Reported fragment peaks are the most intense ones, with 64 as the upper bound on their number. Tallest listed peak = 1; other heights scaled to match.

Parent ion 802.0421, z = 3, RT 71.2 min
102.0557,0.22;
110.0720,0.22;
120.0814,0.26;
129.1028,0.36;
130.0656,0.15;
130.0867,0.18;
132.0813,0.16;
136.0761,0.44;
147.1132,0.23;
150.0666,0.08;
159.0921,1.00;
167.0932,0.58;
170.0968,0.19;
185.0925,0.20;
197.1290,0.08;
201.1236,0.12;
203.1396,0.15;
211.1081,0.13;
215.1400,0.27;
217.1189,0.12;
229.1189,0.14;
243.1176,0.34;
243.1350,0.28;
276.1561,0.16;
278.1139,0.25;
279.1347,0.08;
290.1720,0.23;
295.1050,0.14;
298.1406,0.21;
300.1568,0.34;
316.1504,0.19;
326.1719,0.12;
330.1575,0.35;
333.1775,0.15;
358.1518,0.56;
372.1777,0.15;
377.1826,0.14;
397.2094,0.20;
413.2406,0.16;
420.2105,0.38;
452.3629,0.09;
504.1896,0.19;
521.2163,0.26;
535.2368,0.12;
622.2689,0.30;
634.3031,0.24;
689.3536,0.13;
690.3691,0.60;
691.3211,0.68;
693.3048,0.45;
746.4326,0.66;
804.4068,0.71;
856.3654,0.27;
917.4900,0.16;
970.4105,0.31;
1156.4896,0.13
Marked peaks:
- 147.1132: y1 +K
- 276.1561: y2 +E
- 333.1775: y3 +G
- 167.0932: y3++
- 420.2105: y4 +S
- 535.2368: y5 +D
- 622.2689: y6 +S
- 693.3048: y7 +A
- 856.3654: y8 +Y
- 970.4105: y9 +N
- 1156.4896: y10 +W
- 358.1518: b2 +[Carbamidomethyl]-HY
- 521.2163: b3 +Y
- 634.3031: b4 +I
- 691.3211: b5 +G
- 804.4068: b6 +I
- 917.4900: b7 +I
- 129.1028: y1-H2O
- 130.0867: y1-NH3
- 316.1504: y3-NH3
- 330.1575: a2
- 215.1400: internal IE-CO
- 243.1350: internal IE
- 278.1139: internal NY
- 413.2406: internal GIIE
- 102.0557: Imm-E
- 110.0720: Imm-H
- 136.0761: Imm-Y
- 159.0921: Imm-W
What it could be:
1. [Carbamidomethyl]-HYYIGIIETTWNYASDSGEK - low, 50%
2. H[Carbamidomethyl]YYIGIIETTWNYASDSGEK - very low, 25%
Same sequence; the site is what is uncertain.
Measured neutral mass: 2403.104 Da

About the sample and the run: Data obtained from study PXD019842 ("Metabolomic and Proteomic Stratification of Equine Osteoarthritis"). Sampled organism(s): Equus caballus. Sample details: material: synovial fluid; extract: ProteoMiner depleted. The protein sample was treated with trypsin for digestion. The data come from Q Exactive.